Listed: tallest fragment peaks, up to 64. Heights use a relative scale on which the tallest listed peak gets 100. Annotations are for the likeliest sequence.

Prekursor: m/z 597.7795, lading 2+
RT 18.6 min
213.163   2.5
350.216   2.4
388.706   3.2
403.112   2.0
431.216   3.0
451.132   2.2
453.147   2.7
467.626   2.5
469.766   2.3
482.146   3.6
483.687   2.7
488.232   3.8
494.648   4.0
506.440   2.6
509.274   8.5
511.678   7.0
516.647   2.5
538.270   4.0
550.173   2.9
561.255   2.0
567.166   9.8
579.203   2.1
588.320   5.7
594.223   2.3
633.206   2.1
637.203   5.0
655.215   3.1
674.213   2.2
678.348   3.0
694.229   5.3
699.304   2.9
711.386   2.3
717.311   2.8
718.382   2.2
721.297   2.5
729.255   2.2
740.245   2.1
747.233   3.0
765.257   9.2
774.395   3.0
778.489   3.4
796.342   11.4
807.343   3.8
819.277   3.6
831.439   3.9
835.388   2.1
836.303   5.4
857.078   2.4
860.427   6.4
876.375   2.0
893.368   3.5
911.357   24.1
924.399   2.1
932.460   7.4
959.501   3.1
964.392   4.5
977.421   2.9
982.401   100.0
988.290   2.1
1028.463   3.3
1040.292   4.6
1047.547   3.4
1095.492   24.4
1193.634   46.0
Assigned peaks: y4 (509.274), y7 (796.342), y8 (911.357), y9 (982.401), y10 (1095.492), b2 (213.163), b9 (977.421), y8-H2O (893.368), y9-H2O (964.392)
First choice: VIADGDDYQAK (99%)
Elemental formula: C51H79N13O20
Monoisotopic mass: 1193.5564 Da
Error: -10.0 ppm
Share of listed intensity explained: 44%
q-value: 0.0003

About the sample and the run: Peptides were produced with trypsin as the protease. Acquisition was done on timsTOF Pro.